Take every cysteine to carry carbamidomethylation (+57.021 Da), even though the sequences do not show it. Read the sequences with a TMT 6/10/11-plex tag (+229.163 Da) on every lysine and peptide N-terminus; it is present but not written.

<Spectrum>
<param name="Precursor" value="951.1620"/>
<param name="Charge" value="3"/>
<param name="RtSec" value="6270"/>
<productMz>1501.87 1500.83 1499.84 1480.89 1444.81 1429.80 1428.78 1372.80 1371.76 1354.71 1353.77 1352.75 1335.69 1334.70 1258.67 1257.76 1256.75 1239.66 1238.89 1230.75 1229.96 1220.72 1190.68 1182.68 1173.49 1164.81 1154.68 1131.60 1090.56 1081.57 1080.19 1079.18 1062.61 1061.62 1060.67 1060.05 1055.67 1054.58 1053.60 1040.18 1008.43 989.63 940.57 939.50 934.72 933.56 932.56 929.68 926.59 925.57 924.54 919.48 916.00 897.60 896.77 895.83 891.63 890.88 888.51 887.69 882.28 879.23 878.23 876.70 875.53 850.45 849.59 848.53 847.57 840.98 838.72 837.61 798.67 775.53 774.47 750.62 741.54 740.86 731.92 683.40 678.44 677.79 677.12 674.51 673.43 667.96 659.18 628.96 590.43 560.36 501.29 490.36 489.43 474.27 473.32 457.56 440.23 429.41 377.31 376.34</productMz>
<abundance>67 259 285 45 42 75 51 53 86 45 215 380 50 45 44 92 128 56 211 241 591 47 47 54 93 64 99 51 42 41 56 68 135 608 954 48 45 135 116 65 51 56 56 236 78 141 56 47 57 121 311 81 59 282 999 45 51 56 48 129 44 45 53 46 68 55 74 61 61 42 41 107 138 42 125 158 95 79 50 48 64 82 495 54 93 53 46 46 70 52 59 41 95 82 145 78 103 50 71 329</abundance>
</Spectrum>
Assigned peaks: 376.34 is y1+; 489.43 is y2+; 590.43 is y3+; 837.61 is y5+; 924.54 is y6+; 1053.60 is y7+; 1154.68 is y8+; 1352.75 is y10+; 677.12 is y10++; 1480.89 is y11+; 798.67 is y12++; 896.77 is y14++; 473.32 is b3+; 560.36 is b4+; 673.43 is b5+; 774.47 is b6+; 875.53 is b7+; 932.56 is b8+; 1060.67 is b9+; 1256.75 is b11+; 1371.76 is b12+; 1499.84 is b13+; 750.62 is b13++; 849.59 is b15++; 1131.60 is b20++; 1238.89 is b22++; 1334.70 is y10-H2O+; 1335.69 is y10-NH3+; 887.69 is y14-H2O++; 1229.96 is b22-H2O++; 377.31 is y1+ M+1; 490.36 is y2+ M+1; 775.53 is b6+ M+1; 838.72 is y5+ M+1; 876.70 is b7+ M+1; 925.57 is y6+ M+1; 1061.62 is b9+ M+1; 1257.76 is b11+ M+1; 1372.80 is b12+ M+1; 1500.83 is b13+ M+1
Rank 1: GSVSLTTGQPVDQPTTESCSTLK
Estimated confidence: 99%
Elemental formula: C114[13C]8H205N29[15N]2O44S
Calculated mass: 2850.4686 Da
Mass error: -1.6 ppm
Source protein: Zinc finger protein 644 (ZNF644, Q9H582)
Protein's organism: Homo sapiens

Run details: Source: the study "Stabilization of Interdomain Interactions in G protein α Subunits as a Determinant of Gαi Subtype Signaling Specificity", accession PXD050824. The sample originates from Homo sapiens. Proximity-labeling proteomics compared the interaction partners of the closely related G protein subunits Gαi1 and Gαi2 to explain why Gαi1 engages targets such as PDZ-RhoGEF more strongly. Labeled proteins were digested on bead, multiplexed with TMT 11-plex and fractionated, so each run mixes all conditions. Proteins were proteolysed with trypsin. Measured on Orbitrap Fusion (CID). Fragment masses are of low resolution, good to about 0.5 m/z.